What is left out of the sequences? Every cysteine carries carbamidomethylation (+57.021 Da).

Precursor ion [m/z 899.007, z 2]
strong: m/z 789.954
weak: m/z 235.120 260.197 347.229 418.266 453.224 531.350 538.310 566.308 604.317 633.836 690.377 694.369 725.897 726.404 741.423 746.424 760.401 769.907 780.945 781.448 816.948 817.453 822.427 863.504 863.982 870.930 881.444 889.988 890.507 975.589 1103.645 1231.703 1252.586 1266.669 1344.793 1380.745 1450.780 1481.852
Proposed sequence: AFPHLQQPSFLLASLK, 0.99
PTMs: none
Molecular formula: C86H133N21O21
Theoretical neutral mass: 1795.9985 Da
Share of listed intensity explained: 89%
Bonds covered: 10 of 15
Identified fragments: [(235.120, "internal PH"), (260.197, "y2+"), (347.229, "y3+"), (418.266, "y4+"), (453.224, "b4+"), (531.350, "y5+"), (538.310, "a5+"), (566.308, "b5+"), (604.317, "internal PHLQQ"), (633.836, "b11++"), (690.377, "b12++"), (694.369, "b6+"), (725.897, "b13++"), (726.404, "b13++ iso1"), (741.423, "y13++"), (760.401, "b14-H2O++"), (780.945, "y14-H2O++"), (781.448, "y14-NH3++"), (789.954, "y14++"), (816.948, "b15-H2O++"), (817.453, "b15-H2O++ iso1"), (822.427, "b7+"), (975.589, "y9+"), (1103.645, "y10+"), (1231.703, "y11+"), (1266.669, "b11+"), (1344.793, "y12+"), (1450.780, "b13+"), (1481.852, "y13+")]

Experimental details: Experimental condition: run type: standard. Acquired with HCD fragmentation. Sample: chemically synthesised peptides.